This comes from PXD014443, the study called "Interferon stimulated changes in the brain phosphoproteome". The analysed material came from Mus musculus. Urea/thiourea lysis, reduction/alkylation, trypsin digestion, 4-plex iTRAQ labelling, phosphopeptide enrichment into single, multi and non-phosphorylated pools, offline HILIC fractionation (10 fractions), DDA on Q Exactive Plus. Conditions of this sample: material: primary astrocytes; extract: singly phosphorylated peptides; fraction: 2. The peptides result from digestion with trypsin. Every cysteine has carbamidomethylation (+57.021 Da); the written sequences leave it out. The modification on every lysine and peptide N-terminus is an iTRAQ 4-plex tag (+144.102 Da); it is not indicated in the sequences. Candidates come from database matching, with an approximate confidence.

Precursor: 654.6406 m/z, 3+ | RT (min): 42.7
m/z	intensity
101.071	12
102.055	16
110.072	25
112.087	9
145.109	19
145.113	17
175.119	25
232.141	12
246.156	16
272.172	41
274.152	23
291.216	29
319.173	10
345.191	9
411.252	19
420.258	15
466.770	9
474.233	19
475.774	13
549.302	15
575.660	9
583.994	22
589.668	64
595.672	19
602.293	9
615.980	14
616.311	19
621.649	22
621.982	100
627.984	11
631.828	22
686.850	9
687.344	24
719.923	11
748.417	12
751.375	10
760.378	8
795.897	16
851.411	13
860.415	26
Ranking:
* EAEQGS(+79.97)GEEKEEK (0.99)
Formula: C69[13C]9H129N19[15N]3O34P
Monoisotopic mass: 1960.8992 Da
Mass error: +0.4 ppm
Share of listed intensity explained: 47%
Backbone bonds with an ion: 9 of 12
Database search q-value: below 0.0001
Organism: Mus musculus
Order not fixed by the main ion series: G5-E8
Explained peaks:
291.216 → y1+ +K
420.258 → y2+ +E
549.302 → y3+ +E
411.252 → y4++ +K
475.774 → y5++ +E
274.152 → b1+ +E
345.191 → b2+ +A
474.233 → b3+ +E
602.293 → b4+ +Q
466.770 → y5-H2O++
631.828 → y9-H3PO4++
760.378 → y11-H3PO4++
795.897 → y12-H3PO4++
246.156 → a1+
621.982 → parent-H3PO4+++
101.071 → imm. Q
102.055 → imm. E
145.109 → intact tag